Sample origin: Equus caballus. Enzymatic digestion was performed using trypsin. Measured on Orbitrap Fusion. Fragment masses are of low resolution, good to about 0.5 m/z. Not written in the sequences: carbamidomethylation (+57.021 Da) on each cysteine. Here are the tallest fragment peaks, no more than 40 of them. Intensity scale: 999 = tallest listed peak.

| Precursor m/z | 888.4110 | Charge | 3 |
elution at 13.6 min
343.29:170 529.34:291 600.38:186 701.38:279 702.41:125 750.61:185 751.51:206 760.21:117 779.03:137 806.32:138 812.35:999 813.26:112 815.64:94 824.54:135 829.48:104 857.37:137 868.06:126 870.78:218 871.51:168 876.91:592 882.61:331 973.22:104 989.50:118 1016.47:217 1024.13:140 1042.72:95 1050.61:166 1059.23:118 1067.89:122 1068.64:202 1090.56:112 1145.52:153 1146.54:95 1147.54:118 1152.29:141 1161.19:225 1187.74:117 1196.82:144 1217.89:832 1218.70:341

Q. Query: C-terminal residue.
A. Arginine (R).

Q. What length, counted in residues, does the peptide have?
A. A total of 25 residues.

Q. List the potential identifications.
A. QTPPRPAEETGPQEEEGETAGEAPR
Conf.: very high, 99%

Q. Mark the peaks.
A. 812.35 [y23³⁺] | 1217.89 [y23²⁺] | 882.61 [p-H2O³⁺] | 529.34 [y5] | 701.38 [y7] | 1161.19 [b22²⁺] | 1016.47 [y10] | 600.38 [y6] | 750.61 [y14²⁺] | 343.29 [y3] | 1145.52 [y11] | 1196.82 [b23²⁺] | 1152.29 [b22-H2O²⁺] | 779.03 [y15²⁺] | 824.54 [b15²⁺] | 702.41 [y7 iso1] | 1067.89 [b20²⁺] | 989.50 [b9-NH3] | 1147.54 [b11-NH3] | 1059.23 [b20-H2O²⁺] | 760.21 [b14²⁺] | 1187.74 [b23-H2O²⁺] | 1090.56 [b10-NH3] | 829.48 [y16²⁺] | 1042.72 [y20²⁺] | 1146.54 [y11 iso1] | 815.64 [b15-H2O²⁺]

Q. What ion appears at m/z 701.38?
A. m/z 701.38 is due to y7, that is, the last 7 residues (TAGEAPR), charge 1+.

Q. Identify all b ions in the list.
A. b14, b15, b20, b22 and b23.